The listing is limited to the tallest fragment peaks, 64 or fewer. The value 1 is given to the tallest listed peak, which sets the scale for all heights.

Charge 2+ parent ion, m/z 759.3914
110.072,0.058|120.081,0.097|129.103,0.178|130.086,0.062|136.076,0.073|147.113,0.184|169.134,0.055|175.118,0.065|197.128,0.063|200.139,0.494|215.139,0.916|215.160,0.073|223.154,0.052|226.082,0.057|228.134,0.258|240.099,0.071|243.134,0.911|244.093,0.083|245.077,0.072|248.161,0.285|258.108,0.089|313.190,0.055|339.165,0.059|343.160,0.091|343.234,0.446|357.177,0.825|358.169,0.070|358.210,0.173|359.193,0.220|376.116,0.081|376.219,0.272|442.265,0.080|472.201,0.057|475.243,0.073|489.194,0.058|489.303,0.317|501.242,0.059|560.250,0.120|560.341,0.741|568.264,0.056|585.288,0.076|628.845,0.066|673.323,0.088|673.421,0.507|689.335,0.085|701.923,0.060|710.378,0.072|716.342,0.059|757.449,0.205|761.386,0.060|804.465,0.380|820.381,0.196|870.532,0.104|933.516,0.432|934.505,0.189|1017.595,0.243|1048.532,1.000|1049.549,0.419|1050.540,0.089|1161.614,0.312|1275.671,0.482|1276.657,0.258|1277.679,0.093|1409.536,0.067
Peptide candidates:
1) LENLDEMIALQTK, probability 90%
Formula: C65H112N16O23S; Calculated monoisotopic mass: 1516.7807 Da; Precursor mass error: -8.2 ppm; Matched intensity: 71%; Bond coverage: 11 of 12; Taxon: Homo sapiens; Residues whose order the peaks leave open: L1-E2
Matched peaks: 1048.532 [y9]; 215.139 [a2]; 243.134 [b2]; 357.177 [b3]; 560.341 [y5]; 673.421 [y6]; 200.139 [int(NL-CO)]; 1275.671 [y11]; 933.516 [y8]; 804.465 [y7]; 489.303 [y4]; 1161.614 [y10]; 248.161 [y2]; 376.219 [y3]; 228.134 [int(NL)]; 359.193 [y3-NH3]; 147.113 [y1]; 129.103 [y1-H2O]; 358.210 [y3-H2O]; 343.160 [int(NLD)]; 244.093 [int(EN)]; 376.116 [int(DEM)]; 585.288 [b5]; 245.077 [int(DE)]; 130.086 [y1-NH3]; 339.165 [b3-H2O]; 472.201 [int(ENLD)]; 226.082 [int(EN-H2O)]; 568.264 [b5-NH3]; 313.190 [int(ALQ)]

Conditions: The specimen is from Homo sapiens. Precursor fragmentation: HCD.